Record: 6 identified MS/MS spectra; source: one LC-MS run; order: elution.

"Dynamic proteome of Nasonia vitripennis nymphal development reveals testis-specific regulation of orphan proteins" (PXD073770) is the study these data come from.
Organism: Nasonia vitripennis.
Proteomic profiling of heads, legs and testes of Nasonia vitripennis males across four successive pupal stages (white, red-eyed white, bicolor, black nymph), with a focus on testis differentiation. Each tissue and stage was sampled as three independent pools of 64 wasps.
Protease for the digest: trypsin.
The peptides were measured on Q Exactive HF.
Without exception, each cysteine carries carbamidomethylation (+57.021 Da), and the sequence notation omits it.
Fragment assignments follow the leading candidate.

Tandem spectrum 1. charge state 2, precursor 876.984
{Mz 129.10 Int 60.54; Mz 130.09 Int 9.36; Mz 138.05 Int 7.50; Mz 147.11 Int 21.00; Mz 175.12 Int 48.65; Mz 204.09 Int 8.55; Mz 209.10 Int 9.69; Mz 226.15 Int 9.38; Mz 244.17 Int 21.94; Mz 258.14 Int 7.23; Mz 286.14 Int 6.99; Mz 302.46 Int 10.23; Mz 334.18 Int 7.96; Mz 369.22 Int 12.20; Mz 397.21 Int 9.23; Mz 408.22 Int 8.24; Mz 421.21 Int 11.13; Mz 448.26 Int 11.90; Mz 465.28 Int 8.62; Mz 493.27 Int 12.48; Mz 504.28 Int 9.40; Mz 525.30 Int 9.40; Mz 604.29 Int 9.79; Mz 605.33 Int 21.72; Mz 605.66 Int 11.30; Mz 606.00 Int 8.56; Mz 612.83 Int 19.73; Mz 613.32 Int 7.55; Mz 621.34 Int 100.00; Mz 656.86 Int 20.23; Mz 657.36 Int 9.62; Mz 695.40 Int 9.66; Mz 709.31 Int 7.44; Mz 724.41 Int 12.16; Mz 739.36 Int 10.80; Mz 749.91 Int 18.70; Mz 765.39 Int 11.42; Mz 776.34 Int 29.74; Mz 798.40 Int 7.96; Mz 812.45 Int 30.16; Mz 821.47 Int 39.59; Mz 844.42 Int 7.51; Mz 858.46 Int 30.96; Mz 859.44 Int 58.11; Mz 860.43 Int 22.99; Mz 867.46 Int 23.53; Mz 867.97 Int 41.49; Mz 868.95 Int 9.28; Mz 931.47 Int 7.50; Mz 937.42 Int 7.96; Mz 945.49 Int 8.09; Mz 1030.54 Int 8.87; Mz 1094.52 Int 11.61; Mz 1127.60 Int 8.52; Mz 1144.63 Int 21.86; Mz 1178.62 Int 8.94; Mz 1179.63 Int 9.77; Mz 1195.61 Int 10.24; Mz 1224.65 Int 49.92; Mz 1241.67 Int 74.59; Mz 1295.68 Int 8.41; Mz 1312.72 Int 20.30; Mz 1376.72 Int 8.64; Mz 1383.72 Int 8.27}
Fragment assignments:
mz,ion
621.34,y11(2+)
1241.67,y11
1224.65,y11-17
175.12,y1
867.97,prec-17(2+)
821.47,y7
867.46,prec-18(2+)
1144.63,y10
1312.72,y12
656.86,y12(2+)
612.83,y11-17(2+)
749.91,y14(2+)
493.27,b6-18
369.22,y3
226.15,a3
1030.54,y9-17
1127.60,y10-17
1295.68,y12-17
1383.72,b14
931.47,b10
258.14,int. SVA
Assignment: GPVSVAPPPEAPRQPPR picked at isotope +1 (very likely, 90%)
Modifications: none
Calculated mass: 1750.9479 Da

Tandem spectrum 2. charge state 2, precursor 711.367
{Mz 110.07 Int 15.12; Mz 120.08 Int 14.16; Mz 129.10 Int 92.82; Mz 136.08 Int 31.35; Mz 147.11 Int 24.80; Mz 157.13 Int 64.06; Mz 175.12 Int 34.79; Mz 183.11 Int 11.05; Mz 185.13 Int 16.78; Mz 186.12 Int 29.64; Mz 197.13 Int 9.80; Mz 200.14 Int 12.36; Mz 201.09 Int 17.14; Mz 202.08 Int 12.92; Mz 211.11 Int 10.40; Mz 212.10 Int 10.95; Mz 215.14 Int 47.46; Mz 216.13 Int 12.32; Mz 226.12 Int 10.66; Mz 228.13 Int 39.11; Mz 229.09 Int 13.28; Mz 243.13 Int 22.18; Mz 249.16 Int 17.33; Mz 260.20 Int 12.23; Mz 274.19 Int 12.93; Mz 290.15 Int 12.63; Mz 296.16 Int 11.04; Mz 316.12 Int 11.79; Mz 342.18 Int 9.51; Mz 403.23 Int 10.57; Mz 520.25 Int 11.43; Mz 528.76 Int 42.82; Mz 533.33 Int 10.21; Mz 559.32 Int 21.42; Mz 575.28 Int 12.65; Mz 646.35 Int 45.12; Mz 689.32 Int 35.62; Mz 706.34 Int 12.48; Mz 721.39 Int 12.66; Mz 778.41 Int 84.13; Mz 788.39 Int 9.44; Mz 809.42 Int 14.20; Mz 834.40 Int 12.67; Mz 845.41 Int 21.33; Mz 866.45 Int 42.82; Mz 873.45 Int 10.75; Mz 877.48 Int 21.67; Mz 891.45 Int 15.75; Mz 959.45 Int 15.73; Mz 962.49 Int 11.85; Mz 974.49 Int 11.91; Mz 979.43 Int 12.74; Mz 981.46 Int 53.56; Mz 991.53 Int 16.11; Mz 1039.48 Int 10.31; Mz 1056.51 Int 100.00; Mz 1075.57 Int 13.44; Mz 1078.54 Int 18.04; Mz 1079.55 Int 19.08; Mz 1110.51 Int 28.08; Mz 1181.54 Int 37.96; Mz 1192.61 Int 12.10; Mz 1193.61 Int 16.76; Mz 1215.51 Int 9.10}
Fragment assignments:
mz,ion
129.10,y1-18
778.41,y8
646.35,y6-18
228.13,b2
147.11,y1
877.48,y9
1079.55,y11 M+1
1078.54,y11
1193.61,y12 M+1
991.53,y10
721.39,y7
200.14,a2
260.20,y2
1192.61,y12
974.49,y10-17
211.11,b2-17
533.33,y5
342.18,b3
Assignment: INNSNVGGMSSVLK picked at isotope +2 (near certain, 99%)
Modifications: none
Calculated mass: 1418.7188 Da

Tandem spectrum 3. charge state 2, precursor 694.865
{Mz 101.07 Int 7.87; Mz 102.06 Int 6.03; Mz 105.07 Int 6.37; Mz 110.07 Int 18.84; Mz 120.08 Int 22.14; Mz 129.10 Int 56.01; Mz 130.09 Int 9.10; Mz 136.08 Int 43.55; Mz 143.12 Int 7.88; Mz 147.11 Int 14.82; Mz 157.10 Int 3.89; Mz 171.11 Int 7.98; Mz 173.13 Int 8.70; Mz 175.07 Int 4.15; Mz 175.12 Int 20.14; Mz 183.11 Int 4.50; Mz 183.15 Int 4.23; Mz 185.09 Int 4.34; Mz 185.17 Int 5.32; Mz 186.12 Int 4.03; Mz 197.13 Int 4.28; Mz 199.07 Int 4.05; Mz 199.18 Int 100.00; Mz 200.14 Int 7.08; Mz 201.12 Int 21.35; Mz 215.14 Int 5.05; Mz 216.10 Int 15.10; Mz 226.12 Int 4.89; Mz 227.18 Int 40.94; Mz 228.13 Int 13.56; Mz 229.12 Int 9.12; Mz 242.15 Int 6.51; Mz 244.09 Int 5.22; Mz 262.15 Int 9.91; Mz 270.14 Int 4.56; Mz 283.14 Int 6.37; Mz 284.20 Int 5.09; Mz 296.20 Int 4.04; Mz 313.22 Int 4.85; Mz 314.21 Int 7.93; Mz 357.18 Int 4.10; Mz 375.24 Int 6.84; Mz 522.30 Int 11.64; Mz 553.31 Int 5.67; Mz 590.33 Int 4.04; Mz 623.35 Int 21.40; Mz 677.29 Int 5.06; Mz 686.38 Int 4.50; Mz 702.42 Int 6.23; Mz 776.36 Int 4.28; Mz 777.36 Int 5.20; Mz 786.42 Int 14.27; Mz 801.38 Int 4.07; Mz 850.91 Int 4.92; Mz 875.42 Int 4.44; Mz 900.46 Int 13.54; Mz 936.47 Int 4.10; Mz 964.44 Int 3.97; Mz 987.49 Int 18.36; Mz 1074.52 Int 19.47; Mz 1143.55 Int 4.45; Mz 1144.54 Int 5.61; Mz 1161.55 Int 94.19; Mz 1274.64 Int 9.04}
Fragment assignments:
mz,ion
199.18,a2
1161.55,y10
136.08,imm Y
227.18,b2
120.08,imm F
623.35,y5
201.12,int. LS
175.12,y1
1074.52,y9
987.49,y8
786.42,y6
900.46,y7
522.30,y4
262.15,y2
1274.64,y11
173.13,int. LS-28
314.21,b3
375.24,y3
1144.54,y10-18 M+1
183.11,int. LS-18
1143.55,y10-18
175.07,int. SS
296.20,b3-18
Assignment: ILSSSNYTFLSR picked at isotope +1 (near certain, 99%)
Modifications: none
Calculated mass: 1386.7143 Da

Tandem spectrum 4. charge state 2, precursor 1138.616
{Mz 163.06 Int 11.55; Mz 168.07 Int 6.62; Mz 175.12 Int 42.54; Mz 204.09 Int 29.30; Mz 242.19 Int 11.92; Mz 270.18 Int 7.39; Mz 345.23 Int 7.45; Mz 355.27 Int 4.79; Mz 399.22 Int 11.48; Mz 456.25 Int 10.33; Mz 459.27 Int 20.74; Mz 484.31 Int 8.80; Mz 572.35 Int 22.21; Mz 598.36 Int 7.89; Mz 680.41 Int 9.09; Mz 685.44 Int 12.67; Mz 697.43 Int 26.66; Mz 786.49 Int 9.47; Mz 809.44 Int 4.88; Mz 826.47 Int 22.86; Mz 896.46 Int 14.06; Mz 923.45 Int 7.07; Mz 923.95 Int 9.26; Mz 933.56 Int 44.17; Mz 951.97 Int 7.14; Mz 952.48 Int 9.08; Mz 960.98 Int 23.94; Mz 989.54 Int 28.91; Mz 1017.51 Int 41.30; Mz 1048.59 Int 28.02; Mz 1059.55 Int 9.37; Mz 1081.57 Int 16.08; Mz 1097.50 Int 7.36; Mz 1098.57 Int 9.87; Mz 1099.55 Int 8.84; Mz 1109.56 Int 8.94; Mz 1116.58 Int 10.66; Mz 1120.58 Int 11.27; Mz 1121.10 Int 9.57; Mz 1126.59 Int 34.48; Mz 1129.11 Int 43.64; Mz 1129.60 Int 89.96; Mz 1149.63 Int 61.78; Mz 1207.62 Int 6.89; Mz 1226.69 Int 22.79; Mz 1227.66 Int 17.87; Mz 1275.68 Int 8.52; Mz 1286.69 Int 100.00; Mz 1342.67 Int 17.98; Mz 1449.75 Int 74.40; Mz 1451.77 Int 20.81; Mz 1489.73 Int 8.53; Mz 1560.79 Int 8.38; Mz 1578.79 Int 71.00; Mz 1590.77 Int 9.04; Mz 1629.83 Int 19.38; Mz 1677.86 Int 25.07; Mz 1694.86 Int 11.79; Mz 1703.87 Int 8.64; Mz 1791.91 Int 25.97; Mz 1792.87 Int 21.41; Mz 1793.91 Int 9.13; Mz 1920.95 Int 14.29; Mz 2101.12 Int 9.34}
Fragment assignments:
mz,ion
1286.69,y11
1129.60,prec-17(2+)
1449.75,y12
1578.79,y13
1149.63,y10
933.56,y8
1129.11,prec-18(2+)
175.12,y1
1017.51,y17(2+)
1126.59,b9
989.54,b8
1048.59,y9
697.43,b6
1791.91,y15
1677.86,y14
960.98,y16(2+)
826.47,b7
572.35,y5
459.27,y4
1342.67,b11
1227.66,b10
1081.57,y18(2+)
1920.95,y16
896.46,y15(2+)
685.44,y6
242.19,b2
456.25,int. IENV
786.49,y7
2101.12,b18
680.41,b6-17
1590.77,b13
1109.56,b9-17
484.31,b4
1703.87,b14
1489.73,b12
1560.79,y13-18
598.36,b5
345.23,y3
951.97,y16-18(2+)
809.44,b7-17
355.27,b3
Assignment: IKIENVEYHTDFTIINAVR picked at isotope +1 (near certain, 99%)
Modifications: none
Calculated mass: 2274.2008 Da

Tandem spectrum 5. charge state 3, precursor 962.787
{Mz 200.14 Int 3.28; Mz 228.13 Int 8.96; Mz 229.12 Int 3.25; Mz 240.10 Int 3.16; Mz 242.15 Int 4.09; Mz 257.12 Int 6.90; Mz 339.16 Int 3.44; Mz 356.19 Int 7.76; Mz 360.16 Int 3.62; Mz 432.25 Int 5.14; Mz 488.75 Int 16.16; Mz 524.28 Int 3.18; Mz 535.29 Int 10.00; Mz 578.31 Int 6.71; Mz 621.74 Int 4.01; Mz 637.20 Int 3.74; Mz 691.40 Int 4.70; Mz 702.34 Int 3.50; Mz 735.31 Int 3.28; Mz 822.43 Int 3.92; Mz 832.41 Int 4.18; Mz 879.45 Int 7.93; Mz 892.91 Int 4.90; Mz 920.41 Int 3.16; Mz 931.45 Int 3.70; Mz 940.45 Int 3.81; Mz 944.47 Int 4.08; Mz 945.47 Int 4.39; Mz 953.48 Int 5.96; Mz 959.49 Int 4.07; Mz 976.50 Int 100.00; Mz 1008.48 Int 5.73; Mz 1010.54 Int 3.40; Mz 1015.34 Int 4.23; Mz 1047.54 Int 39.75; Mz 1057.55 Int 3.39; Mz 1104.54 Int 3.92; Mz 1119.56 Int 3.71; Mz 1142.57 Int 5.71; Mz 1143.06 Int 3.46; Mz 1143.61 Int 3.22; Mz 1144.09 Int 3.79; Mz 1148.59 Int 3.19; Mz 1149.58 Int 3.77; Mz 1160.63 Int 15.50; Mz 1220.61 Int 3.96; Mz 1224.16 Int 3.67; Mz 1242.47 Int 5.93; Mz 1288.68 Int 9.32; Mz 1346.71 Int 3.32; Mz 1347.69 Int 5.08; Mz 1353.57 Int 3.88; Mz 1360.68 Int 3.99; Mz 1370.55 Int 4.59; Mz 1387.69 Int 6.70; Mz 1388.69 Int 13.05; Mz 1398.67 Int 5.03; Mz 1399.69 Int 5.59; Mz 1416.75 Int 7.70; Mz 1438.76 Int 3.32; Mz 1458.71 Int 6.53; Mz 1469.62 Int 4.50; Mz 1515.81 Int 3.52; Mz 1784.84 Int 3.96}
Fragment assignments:
mz,ion
976.50,y8
1047.54,y9
488.75,y8(2+)
1160.63,y10
1288.68,y11
228.13,int. QV
879.45,y7
356.19,int. QVQ
1416.75,y12
257.12,int. QQ
578.31,y4
1242.47,b11
691.40,y5
1370.55,b12
1469.62,b13
242.15,int. QL
959.49,y8-17
822.43,y6
637.20,b5
1515.81,y13
200.14,int. QV-28
1143.61,y10-17
524.28,y9(2+)
Assignment: CSTCQGTGYQVQVQQLAPGMIQQFR picked at isotope +1 (near certain, 99%)
Modifications: only the fixed ones
Calculated mass: 2884.3419 Da
Organism: Nasonia vitripennis

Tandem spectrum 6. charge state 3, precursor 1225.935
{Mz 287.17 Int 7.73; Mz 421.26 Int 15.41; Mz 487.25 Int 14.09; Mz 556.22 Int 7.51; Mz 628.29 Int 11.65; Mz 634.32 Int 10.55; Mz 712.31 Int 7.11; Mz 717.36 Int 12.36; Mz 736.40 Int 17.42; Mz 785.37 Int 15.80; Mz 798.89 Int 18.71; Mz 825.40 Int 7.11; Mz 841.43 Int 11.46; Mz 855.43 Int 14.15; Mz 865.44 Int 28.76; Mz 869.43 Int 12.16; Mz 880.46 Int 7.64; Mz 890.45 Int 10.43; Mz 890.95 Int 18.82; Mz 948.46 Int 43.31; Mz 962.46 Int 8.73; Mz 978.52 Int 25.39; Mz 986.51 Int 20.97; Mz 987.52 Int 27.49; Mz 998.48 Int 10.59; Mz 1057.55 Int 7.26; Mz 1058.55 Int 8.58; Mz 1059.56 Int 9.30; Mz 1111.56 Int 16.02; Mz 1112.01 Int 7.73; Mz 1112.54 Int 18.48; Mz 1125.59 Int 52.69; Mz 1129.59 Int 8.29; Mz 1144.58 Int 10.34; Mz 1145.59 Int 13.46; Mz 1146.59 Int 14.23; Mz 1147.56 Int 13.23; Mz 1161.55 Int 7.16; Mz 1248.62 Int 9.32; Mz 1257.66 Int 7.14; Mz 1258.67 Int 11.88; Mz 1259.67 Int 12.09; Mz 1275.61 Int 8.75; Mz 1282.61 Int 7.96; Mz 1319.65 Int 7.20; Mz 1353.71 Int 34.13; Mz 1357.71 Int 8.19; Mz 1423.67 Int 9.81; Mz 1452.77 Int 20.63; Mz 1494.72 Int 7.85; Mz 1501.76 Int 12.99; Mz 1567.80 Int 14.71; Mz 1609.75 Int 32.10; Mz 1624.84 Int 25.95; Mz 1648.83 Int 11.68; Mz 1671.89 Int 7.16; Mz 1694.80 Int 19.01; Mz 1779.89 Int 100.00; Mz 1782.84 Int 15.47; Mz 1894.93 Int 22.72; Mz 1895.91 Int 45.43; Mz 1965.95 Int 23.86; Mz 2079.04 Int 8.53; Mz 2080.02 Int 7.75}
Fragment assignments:
mz,ion
1779.89,y15
1125.59,y9
1895.91,b17
948.46,b17(2+)
1353.71,y11
865.44,y7
978.52,y8
1965.95,y17
1452.77,y12
1694.80,y29(2+)
890.95,b16(2+)
798.89,b14(2+)
1112.54,y19-18(2+)
736.40,y6
1111.56,b10
421.26,y3
1567.80,y13
855.43,b15(2+)
717.36,b13(2+)
869.43,b8
628.29,b6
998.48,b9
890.45,y15(2+)
1248.62,b11
1275.61,b23(2+)
2079.04,y18
1282.61,y22(2+)
287.17,b3
1112.01,b20(2+)
556.22,int. PDDVE
1319.65,b12
1161.55,b21(2+)
712.31,int. PEDQIE
Assignment: SAKPEDQIEIHANYLADPDDVEVFIESLDFVR picked at isotope +1 (near certain, 99%)
Modifications: none
Calculated mass: 3673.7788 Da
Organism: Nasonia vitripennis